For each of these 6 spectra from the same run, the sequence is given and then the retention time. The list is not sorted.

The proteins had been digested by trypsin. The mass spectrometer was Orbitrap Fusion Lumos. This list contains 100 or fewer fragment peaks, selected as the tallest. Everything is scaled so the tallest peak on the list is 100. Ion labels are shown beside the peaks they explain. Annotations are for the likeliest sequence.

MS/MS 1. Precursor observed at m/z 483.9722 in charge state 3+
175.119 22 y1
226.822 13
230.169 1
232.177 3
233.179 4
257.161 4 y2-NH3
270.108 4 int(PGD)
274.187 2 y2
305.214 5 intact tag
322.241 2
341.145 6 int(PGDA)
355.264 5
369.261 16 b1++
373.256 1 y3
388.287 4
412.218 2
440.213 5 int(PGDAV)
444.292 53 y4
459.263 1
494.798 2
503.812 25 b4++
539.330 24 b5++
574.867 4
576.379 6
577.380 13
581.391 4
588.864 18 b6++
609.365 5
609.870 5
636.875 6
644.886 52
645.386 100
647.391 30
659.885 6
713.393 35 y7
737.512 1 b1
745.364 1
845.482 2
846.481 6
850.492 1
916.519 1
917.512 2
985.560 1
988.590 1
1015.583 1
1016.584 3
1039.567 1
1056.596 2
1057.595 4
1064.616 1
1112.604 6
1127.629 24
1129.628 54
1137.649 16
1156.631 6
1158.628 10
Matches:
#1 (tmtpro)-K(tmtpro)PGDAVVR: 0.99
tR = 39.6 min

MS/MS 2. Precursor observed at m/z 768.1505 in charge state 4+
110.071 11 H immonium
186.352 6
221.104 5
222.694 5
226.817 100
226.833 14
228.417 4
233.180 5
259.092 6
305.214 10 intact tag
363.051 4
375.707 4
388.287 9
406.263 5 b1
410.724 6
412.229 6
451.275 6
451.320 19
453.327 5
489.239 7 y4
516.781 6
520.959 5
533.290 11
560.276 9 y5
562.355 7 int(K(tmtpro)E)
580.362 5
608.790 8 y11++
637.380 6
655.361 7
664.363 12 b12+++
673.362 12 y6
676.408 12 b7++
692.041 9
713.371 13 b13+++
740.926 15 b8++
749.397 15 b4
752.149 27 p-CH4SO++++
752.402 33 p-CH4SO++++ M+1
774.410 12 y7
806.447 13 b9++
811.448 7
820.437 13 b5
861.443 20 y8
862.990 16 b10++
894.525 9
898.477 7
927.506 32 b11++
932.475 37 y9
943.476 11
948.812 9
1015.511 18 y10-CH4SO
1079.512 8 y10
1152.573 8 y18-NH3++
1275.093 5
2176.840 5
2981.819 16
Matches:
#1 (tmtpro)-TVEDAVK(tmtpro)EMLEHM(ox)ASTLAQGER: 0.99
tR = 86.5 min

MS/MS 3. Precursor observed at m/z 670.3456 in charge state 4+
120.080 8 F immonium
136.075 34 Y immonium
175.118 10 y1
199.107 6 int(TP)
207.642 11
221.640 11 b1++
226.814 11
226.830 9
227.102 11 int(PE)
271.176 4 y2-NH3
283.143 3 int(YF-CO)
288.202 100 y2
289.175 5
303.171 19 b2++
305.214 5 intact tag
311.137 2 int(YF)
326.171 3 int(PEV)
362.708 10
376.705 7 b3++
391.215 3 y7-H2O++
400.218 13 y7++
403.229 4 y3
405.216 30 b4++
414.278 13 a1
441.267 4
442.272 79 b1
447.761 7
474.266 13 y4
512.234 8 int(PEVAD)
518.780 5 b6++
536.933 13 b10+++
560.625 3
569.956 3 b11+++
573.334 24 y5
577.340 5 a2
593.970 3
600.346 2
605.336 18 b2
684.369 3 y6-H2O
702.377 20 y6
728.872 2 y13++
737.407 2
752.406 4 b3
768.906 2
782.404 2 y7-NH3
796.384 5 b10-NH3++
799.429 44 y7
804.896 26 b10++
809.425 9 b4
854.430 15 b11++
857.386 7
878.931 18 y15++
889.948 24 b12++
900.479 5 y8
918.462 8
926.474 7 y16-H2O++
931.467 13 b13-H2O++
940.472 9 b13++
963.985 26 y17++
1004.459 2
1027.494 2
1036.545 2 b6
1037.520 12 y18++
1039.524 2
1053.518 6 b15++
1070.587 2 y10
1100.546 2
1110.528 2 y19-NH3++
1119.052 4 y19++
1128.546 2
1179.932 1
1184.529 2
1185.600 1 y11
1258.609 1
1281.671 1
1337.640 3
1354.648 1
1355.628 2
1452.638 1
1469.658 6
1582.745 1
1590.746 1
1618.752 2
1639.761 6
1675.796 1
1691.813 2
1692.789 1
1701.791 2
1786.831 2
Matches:
#1 (tmtpro)-HYFGINWDRDVATPEVADIR: 0.99
tR = 74.2 min

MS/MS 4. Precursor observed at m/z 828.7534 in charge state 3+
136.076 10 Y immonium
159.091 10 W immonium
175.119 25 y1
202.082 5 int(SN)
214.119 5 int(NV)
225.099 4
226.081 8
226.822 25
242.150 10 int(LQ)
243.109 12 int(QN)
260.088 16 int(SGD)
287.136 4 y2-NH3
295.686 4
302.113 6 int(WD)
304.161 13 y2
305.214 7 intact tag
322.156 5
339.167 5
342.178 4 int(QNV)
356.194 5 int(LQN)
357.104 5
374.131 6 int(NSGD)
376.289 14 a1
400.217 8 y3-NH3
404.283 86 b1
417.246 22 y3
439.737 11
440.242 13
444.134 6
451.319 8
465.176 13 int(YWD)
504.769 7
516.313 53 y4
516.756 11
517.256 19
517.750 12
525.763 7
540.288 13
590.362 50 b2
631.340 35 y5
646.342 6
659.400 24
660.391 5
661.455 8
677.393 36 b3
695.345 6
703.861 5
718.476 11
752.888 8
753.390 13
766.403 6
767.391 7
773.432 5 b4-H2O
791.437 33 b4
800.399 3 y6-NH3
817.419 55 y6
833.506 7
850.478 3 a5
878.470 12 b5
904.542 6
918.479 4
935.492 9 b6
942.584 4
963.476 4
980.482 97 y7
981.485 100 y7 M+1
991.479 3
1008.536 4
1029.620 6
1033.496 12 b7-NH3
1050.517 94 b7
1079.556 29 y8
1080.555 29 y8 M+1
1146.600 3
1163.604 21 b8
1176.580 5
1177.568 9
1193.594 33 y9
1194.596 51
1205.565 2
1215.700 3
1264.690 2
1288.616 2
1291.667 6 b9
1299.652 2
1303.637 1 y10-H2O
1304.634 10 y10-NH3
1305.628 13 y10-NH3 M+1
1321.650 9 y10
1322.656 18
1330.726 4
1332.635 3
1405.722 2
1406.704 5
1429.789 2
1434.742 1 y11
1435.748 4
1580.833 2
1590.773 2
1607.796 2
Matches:
#1 (tmtpro)-VWSNSGDLQNVYWDVLER: 0.99
tR = 88.0 min

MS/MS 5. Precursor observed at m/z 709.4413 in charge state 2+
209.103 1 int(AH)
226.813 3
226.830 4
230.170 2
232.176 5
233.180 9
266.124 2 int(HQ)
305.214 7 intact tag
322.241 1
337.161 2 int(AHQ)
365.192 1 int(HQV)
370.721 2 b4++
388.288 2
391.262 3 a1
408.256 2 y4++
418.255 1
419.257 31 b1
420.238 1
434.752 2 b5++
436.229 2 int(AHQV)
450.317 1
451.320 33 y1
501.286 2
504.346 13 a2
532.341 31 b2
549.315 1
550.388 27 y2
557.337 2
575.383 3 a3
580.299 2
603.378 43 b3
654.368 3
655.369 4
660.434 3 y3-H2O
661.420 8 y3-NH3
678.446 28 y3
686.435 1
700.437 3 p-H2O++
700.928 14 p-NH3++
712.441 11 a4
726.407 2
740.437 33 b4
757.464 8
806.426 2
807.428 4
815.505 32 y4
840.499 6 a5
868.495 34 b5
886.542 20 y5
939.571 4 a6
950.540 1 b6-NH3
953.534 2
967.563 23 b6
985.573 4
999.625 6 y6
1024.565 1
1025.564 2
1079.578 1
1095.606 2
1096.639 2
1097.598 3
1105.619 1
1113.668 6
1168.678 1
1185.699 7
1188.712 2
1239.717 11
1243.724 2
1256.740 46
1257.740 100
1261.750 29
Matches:
#1 (tmtpro)-NIAHQVK(tmtpro): 0.99
tR = 39.3 min

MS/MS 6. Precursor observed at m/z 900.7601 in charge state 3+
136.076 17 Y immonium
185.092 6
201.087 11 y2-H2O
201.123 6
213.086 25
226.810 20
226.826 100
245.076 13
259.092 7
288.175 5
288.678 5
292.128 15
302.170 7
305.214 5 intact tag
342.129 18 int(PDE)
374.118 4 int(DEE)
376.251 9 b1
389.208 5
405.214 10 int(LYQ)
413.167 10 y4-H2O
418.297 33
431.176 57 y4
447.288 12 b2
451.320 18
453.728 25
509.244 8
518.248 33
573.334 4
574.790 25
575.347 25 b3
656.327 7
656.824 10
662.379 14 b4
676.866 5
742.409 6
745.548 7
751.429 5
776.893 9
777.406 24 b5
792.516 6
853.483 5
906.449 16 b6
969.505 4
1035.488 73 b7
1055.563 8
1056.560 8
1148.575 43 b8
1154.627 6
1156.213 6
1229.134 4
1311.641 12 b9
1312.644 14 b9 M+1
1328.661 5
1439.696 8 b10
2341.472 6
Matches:
#1 (tmtpro)-AAQSDEELYQIITDTEGTPDEA: 0.99
tR = 85.9 min